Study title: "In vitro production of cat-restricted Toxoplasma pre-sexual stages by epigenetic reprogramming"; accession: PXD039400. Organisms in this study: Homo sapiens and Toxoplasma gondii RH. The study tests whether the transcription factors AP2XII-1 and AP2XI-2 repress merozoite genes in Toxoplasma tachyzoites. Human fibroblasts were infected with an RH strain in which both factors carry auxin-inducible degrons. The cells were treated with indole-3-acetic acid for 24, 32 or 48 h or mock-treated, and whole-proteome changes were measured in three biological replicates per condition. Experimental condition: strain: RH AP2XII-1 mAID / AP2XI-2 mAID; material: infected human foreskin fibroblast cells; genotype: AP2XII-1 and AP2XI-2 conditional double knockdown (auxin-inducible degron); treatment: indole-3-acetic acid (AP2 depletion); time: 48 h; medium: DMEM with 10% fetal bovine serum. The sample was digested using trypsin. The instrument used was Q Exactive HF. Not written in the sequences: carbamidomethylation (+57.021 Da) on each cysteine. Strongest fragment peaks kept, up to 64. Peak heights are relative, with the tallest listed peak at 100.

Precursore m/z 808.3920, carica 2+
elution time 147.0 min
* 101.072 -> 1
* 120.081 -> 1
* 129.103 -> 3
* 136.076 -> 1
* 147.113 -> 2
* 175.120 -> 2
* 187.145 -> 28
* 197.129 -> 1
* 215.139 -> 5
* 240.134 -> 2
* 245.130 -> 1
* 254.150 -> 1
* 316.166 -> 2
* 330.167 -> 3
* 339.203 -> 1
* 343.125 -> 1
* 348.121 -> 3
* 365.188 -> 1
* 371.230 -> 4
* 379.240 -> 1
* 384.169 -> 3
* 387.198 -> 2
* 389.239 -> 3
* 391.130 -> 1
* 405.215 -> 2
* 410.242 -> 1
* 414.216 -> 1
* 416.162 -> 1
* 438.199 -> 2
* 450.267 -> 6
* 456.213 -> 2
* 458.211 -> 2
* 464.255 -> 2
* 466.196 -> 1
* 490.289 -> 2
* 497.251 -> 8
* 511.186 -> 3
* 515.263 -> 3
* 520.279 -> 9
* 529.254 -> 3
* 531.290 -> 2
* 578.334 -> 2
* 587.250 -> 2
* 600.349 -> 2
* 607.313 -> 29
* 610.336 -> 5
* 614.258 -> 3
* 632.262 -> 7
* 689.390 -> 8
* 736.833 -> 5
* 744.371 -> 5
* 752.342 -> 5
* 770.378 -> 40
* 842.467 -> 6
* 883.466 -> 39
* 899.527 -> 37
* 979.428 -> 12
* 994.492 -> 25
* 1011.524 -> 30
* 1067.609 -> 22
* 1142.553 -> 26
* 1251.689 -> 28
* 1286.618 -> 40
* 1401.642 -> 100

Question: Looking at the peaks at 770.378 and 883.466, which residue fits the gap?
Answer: The interval measures 113.088 and matches leucine or isoleucine (L/I), residue mass 113.084.

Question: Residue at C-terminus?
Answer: Residue: lysine (K).

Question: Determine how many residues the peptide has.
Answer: Length: 14 residues.

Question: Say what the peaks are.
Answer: [(147.11, "y1"), (389.24, "y3"), (520.28, "y4"), (607.31, "y5"), (770.38, "y6"), (883.47, "y7"), (1011.52, "y8"), (1142.55, "y9"), (1286.62, "y11"), (1401.64, "y12"), (215.14, "b2"), (330.17, "b3"), (129.10, "y1-H2O"), (371.23, "y3-H2O"), (994.49, "y8-NH3"), (197.13, "b2-H2O"), (456.21, "b5-H2O"), (587.25, "b6-H2O"), (187.15, "a2"), (348.12, "int SME"), (391.13, "int DGSM"), (405.22, "int QLY"), (511.19, "int YSME"), (101.07, "imm. Q"), (136.08, "imm. Y")]

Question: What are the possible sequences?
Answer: TIDGSMQLYSMELK - 0.99
Another precursor seems to contribute: QKPAAVTSPFAAPSPAPLAQTIEK, 3+, precursor 807.45. Ions: y4 490.29, y8 899.53, y10 1067.61, y12 1251.69